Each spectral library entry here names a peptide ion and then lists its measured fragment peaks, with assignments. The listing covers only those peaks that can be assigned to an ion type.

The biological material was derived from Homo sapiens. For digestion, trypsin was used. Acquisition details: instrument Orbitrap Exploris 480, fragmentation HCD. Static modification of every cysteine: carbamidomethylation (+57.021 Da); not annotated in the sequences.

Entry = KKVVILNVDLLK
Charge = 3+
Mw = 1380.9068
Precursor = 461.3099
m/z, norm. int., annotation
129.1024, 388, b2^2
147.1141, 310, y1
260.1985, 304, y2
373.2831, 479, y3
442.2312, 324, internal-LNVD
488.3101, 421, y4
568.4247, 659, b5
587.3759, 323, y5
701.4231, 1000, y6
Probability: 99%

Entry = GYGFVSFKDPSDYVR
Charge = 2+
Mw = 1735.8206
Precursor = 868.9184
m/z, norm. int., annotation
120.0816, 211, immonium F
136.0764, 292, immonium Y
175.1204, 153, y1
278.1151, 234, b3
437.2567, 173, y3
478.2330, 108, internal-SFKD
736.3640, 1000, y6
851.3935, 247, y7
979.4811, 210, y8
1126.5742, 200, y9
1213.5870, 426, y10
Probability: 99%